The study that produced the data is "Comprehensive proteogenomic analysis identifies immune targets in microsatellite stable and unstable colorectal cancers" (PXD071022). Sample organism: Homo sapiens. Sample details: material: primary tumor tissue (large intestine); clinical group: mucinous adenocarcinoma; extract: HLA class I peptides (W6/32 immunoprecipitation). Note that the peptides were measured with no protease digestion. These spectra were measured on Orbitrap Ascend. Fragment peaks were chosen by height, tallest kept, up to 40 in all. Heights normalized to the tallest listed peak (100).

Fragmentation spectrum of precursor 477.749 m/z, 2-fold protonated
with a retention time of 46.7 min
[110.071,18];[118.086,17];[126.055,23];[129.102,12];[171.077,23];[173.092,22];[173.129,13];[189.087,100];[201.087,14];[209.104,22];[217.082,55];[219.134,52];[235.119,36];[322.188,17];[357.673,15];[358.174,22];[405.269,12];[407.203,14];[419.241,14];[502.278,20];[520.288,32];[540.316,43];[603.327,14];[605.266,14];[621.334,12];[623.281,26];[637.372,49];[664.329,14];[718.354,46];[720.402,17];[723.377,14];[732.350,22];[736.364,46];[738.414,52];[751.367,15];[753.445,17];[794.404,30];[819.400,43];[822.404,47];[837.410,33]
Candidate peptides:
- SETPHALTV - near certain, 99%
Modifications: none | Formula: C41H67N11O15 | Calculated mass: 953.4818 Da | From protein: Kinesin-like protein KIF13A (KIF13A, Q9H1H9) | Residues: 1445-1453
Annotated peaks: a2 at 189.09 | b2 at 217.08 | y2 at 219.13 | y7 at 738.41 | y6 at 637.37 | b7 at 736.36 | b7-H2O at 718.35 | y5 at 540.32 | b8-H2O at 819.40 | internal PH at 235.12 | b8 at 837.41 | internal PHALT at 520.29 | b6 at 623.28 | internal HA at 209.10 | immonium H at 110.07 | y7-H2O at 720.40 | y1 at 118.09 | internal HAL at 322.19 | internal PHAL at 419.24 | b6-H2O at 605.27 | internal TPHA at 407.20